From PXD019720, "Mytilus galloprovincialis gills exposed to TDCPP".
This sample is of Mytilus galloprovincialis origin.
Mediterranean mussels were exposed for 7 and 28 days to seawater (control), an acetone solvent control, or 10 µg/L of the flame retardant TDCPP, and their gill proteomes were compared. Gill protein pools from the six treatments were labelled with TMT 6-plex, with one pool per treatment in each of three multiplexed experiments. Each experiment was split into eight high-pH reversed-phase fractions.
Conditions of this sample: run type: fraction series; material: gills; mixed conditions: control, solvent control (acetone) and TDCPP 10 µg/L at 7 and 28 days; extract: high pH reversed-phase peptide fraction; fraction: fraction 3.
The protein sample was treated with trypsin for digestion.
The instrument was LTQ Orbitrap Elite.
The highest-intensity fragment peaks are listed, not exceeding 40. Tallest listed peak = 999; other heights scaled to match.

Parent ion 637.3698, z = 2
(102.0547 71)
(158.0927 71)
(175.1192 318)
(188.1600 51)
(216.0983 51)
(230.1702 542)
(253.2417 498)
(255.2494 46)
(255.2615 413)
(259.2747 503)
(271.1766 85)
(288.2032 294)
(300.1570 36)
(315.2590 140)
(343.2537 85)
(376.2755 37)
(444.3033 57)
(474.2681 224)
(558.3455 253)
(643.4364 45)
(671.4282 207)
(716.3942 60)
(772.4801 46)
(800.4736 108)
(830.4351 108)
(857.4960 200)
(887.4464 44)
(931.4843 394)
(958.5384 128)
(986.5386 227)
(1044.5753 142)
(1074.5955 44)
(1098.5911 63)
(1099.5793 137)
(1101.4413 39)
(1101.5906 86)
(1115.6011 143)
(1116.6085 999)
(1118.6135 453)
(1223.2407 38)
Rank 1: (tmt)-ITNLEGEIR
Assignment confidence: very high
Chemical formula: C52[13C]4H97N14[15N]O18
Intensity explained: 49%
Bond coverage: 8 of 8
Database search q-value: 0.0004
From protein: LTD domain-containing protein (MGAL_10B025541, A0A8B6BUK4)
Position in protein: 515-523
Observed mass: 1272.725 Da
Stretches of unproven order: none
Assignments:
102.0547	Imm-E
158.0927	y1-NH3
175.1192	y1
230.1702	intact tag
271.1766	y2-NH3
288.2032	y2
300.1570	int. LEG
315.2590	a1
343.2537	b1
444.3033	b2
474.2681	y4
558.3455	b3
643.4364	a4
671.4282	b4
716.3942	y6
772.4801	a5
800.4736	b5
830.4351	y7
857.4960	b6
931.4843	y8
958.5384	a7
986.5386	b7